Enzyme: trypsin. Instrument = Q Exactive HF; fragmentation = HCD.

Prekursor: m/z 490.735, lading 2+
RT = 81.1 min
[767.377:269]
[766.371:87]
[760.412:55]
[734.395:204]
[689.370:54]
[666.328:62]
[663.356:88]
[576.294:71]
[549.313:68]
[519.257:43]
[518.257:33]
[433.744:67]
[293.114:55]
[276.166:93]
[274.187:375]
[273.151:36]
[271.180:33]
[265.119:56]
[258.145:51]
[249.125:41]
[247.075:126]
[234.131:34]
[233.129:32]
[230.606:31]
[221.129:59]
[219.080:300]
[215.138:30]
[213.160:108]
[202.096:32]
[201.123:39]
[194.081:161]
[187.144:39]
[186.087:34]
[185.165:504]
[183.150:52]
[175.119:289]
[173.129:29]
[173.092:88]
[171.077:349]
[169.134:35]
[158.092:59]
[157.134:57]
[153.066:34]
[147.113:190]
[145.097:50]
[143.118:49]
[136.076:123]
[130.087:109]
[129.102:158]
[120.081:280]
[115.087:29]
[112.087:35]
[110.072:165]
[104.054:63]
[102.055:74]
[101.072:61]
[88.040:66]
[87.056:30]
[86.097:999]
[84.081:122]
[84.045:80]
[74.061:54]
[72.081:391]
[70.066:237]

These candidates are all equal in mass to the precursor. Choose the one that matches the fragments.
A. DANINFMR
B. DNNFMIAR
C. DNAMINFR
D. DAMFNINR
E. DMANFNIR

E fits best.

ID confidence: 98%
Assigned peaks: imm(L/I) = 86.097; a(2) = 219.080; y(1) = 175.119; imm(F) = 120.081; y(6) = 734.395; b(2) = 247.075; y(5) = 663.356; y(4) = 549.313; a(1) = 88.040; imm(M) = 104.054; y(1)-17 = 158.092; imm(R-17) = 112.087; y(2)-17 = 271.180; imm(N) = 87.056